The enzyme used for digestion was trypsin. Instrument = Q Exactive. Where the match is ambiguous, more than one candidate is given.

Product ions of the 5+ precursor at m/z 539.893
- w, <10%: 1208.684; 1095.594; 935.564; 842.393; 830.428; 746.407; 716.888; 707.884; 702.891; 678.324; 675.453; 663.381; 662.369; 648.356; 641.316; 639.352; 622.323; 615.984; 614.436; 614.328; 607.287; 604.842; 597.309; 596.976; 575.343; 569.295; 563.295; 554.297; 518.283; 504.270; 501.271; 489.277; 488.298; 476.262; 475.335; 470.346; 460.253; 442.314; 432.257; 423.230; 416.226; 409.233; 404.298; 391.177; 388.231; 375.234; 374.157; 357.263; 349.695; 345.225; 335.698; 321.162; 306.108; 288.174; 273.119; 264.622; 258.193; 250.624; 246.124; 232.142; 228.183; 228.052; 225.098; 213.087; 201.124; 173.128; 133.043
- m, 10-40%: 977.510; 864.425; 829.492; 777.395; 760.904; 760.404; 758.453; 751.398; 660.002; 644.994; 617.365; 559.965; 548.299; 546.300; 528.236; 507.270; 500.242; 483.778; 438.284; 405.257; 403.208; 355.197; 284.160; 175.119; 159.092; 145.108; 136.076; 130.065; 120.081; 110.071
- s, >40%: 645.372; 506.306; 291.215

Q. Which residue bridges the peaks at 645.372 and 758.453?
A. The difference is 113.081, which corresponds to leucine or isoleucine (L/I), residue mass 113.084.

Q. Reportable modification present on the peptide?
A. Yes, modified as follows: an iTRAQ 4-plex tag on the N-terminus and an iTRAQ 4-plex tag on K22.

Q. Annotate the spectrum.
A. 291.22: y1 +K(itraq4) | 405.26: y2 +N | 506.31: y3 +T | 232.14: b1 +(itraq4)-S | 345.23: b2 +L | 432.26: b3 +S | 546.30: b4 +N | 645.37: b5 +V | 758.45: b6 +I | 829.49: b7 +A | 483.78: b8++ +H | 1095.59: b9 +E | 548.30: b9++ | 1208.68: b10 +I | 604.84: b10++ | 648.36: b11++ +S | 716.89: b12++ +H | 760.40: b13++ +S | 507.27: b13+++ | 569.30: b14+++ +W | 660.00: b17+++ +TGN | 388.23: y2-NH3 | 488.30: y3-H2O | 489.28: y3-NH3 | 639.35: b11-H2O++ | 707.88: b12-H2O++ | 751.40: b13-H2O++ | 173.13: int LS-CO | 201.12: int LS | 225.10: int SH | 273.12: int TGN | 110.07: immonium H | 159.09: immonium W | 145.11: tag ion | 760.90: b13++ isotope

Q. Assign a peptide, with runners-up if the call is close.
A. (itraq4)-SLSNVIAHEISHSWTGNLVTNK(itraq4)
Chance of being right: 99%
Runners-up: none

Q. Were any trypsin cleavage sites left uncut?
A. No missed cleavages.

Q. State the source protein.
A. Leukotriene A-4 hydrolase (Lta4h, P24527), residues 289 to 310.

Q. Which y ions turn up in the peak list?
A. y1, y2 and y3.